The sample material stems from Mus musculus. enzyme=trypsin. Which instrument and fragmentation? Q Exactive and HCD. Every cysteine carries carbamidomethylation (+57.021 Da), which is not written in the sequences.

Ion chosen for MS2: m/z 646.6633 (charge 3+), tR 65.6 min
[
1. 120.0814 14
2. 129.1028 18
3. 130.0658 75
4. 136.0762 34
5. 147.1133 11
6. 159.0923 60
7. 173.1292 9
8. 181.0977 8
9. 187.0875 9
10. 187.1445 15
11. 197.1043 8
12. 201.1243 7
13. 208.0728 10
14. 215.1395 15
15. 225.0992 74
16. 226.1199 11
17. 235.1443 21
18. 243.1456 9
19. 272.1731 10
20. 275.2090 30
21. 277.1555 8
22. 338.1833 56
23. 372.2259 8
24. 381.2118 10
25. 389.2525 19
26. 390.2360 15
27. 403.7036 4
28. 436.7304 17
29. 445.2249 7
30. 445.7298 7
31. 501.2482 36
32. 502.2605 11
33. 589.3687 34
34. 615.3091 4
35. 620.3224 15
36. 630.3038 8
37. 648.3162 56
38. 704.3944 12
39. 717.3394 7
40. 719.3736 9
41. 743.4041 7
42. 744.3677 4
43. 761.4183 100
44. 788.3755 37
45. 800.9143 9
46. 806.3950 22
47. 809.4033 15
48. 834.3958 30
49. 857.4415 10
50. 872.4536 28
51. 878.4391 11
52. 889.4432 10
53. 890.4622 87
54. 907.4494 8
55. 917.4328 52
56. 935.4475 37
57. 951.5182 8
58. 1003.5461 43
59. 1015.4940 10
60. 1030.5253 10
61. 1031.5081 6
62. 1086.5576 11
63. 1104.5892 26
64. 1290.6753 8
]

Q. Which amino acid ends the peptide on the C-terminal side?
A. K (lysine).

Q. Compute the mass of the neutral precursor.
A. 1936.968 Da, obtained as 3 × (m/z − 1.00728).

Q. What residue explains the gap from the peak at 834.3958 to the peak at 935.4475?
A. The residue matching the gap of 101.0517 is threonine (T), residue mass 101.0477.

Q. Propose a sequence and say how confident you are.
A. SHLYFWTLEGN(deam)SLNKK [very strong]

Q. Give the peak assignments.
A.
120.08 → imm. F
129.10 → y1-H2O
136.08 → imm. Y
147.11 → y1
159.09 → imm. W
173.13 → internal SL-CO
187.14 → internal TL-CO
197.10 → a2
201.12 → internal SL
215.14 → internal TL
225.10 → b2
243.15 → internal NK
275.21 → y2
277.16 → internal LY
338.18 → b3
372.23 → y3-NH3
381.21 → y7²⁺
389.25 → y3
436.73 → y8-H2O²⁺
445.73 → y8²⁺
501.25 → b4
589.37 → y5
620.32 → a5
630.30 → b5-H2O
648.32 → b5
704.39 → y6
719.37 → y12²⁺
743.40 → y7-H2O
761.42 → y7
800.91 → y13²⁺
834.40 → b6
857.44 → y14²⁺
872.45 → y8-H2O
890.46 → y8
907.45 → a7
917.43 → b7-H2O
935.45 → b7
1003.55 → y9
1030.53 → b8-H2O
1104.59 → y10
1290.68 → y11

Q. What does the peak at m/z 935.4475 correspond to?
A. m/z 935.4475, ion b7, the first 7 residues (SHLYFWT), charge 1+.

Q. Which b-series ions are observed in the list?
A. b2, b3, b4, b5, b6 and b7.

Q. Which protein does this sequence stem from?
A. Echinoderm microtubule-associated protein-like 1 (Eml1, Q05BC3), residues 392 to 407.